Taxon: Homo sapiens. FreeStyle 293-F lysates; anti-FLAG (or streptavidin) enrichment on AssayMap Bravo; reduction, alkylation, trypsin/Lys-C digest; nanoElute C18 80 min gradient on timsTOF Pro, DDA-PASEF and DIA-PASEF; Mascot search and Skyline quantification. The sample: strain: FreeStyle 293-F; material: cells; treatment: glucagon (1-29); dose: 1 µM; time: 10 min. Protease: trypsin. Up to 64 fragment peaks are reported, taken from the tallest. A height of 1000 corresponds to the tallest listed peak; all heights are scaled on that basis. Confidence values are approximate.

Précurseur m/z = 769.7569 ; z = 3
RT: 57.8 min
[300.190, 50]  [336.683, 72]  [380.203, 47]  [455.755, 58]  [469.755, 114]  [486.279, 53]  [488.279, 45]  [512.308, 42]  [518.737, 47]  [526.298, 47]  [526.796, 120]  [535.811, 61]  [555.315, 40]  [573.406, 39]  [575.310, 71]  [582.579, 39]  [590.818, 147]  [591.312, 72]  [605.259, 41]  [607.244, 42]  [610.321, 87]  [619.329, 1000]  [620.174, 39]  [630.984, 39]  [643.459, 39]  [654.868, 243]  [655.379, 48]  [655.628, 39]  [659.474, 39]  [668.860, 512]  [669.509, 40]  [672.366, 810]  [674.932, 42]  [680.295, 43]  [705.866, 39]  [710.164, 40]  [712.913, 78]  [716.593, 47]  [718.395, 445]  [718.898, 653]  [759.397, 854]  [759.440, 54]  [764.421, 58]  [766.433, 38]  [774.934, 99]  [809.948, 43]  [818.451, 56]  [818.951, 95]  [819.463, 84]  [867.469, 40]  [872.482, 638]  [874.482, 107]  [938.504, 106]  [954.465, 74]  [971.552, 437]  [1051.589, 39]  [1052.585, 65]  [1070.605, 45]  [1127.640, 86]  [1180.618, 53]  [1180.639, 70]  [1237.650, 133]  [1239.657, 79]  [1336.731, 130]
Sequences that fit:
1. [Carbamidomethyl]-LLSRPQDALEGVVLSPSLEAR, probability 0.30
2. LLSRPQD[Carbamidomethyl]ALEGVVLSPSLEAR, probability 0.10
3. something else, probability 0.60
Peaks accounted for for the leading candidate: 300.190 -> int VLS, 336.683 -> y6^2, 380.203 -> y7^2, 469.755 -> b8^2, 486.279 -> y9^2, 488.279 -> y4, 526.298 -> b9^2, 535.811 -> y10^2, 555.315 -> y11-H2O^2, 575.310 -> y5, 590.818 -> b10^2, 610.321 -> b11-H2O^2, 619.329 -> b11^2, 668.860 -> b12^2, 672.366 -> y6, 718.395 -> b13^2, 718.898 -> b13^2 iso1, 759.397 -> y7, 766.433 -> b14-NH3^2, 774.934 -> b14^2, 809.948 -> b15-NH3^2, 818.451 -> b15^2, 818.951 -> b15^2 iso1, 867.469 -> b7, 872.482 -> y8, 938.504 -> b8, 971.552 -> y9, 1051.589 -> b9, 1070.605 -> y10, 1127.640 -> y11, 1180.639 -> b10, 1237.650 -> b11, 1239.657 -> y12-NH3, 1336.731 -> b12